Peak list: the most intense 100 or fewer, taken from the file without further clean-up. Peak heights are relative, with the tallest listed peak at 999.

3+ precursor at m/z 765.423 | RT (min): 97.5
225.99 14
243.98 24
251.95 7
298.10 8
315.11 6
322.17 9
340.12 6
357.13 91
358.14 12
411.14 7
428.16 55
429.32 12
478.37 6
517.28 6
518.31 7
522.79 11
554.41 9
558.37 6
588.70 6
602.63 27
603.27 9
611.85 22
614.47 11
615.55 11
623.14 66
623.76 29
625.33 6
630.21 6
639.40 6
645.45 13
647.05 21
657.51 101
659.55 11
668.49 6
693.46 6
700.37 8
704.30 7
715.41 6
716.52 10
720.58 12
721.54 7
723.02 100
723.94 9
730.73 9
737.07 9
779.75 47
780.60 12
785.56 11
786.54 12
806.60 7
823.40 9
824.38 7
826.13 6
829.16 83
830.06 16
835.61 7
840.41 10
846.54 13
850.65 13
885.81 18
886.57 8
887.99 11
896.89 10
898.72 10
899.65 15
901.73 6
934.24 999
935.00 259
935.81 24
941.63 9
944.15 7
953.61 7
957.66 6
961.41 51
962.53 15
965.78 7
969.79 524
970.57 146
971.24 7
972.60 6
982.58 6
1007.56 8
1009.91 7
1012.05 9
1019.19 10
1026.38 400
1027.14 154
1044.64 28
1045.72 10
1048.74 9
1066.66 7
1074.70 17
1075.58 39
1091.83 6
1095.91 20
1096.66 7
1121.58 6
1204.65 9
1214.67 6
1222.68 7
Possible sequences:
  NEIAPIVLMPGDPLRAEFIAK (0.99)
PTMs: none | Calculated monoisotopic mass: 2293.2504 Da | Matched intensity: 64% | Cleavages seen: 8 of 20 | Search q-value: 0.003 | Neutral mass: 2293.247 Da
Explained peaks:
y9 1044.64
y12 2+ 657.51
y13 2+ 723.02
y14 2+ 779.75
y15 2+ 829.16
y17 2+ 934.24
y17 3+ 623.14
y18 2+ 969.79
y18 3+ 647.05
y19 2+ 1026.38
b2 243.98
b3 357.13
b4 428.16
b3 isotope 358.14
b4 isotope 429.32
y9 isotope 1045.72

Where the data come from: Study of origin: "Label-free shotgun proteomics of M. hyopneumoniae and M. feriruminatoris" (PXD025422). Species in the dataset: Mesomycoplasma hyopneumoniae 232 and Mycoplasma feriruminatoris. The sample: strain: 232; material: cells; medium: Hayflick medium without glucose with 0.5% sodium pyruvate; time: 48 h growth. Enzymatic digestion was performed using trypsin. Instrument: LTQ Orbitrap Velos, CID. Fragment m/z values are accurate only to about 0.5.